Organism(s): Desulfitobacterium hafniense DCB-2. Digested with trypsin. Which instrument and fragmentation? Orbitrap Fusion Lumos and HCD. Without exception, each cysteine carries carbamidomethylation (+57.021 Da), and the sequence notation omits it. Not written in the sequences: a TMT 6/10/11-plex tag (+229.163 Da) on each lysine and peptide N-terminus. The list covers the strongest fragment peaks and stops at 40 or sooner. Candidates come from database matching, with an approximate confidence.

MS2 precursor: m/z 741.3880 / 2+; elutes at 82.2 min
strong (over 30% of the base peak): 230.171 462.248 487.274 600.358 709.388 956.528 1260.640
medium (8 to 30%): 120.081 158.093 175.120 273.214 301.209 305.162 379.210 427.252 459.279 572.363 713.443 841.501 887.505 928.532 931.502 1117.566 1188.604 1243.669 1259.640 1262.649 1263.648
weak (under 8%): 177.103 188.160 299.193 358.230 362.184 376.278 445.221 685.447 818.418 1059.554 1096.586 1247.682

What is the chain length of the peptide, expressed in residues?
11 residues long.

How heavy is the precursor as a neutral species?
It is 1480.761 Da, since (m/z − 1.00728) × 2 gives that value.

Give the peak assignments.
y1+ at 175.120 | y3+ at 379.210 | b1+ at 301.209 | b2+ at 358.230 | b3+ at 487.274 | b4+ at 600.358 | b5+ at 713.443 | b6+ at 841.501 | b7+ at 956.528 | y1-NH3+ at 158.093 | y2-NH3+ at 305.162 | y3-NH3+ at 362.184 | y4-CH4SO+ at 462.248 | y7-CH4SO+ at 818.418 | y8-CH4SO+ at 931.502 | y10-CH4SO+ at 1117.566 | b9-CH4SO+ at 1096.586 | a1+ at 273.214 | a3+ at 459.279 | a4+ at 572.363 | a5+ at 685.447 | a7+ at 928.532 | prec-CH4SO++ at 709.388 | imm F at 120.081 | whole tag at 230.171

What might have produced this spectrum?
AGELLQDM(ox)GFR, 0.99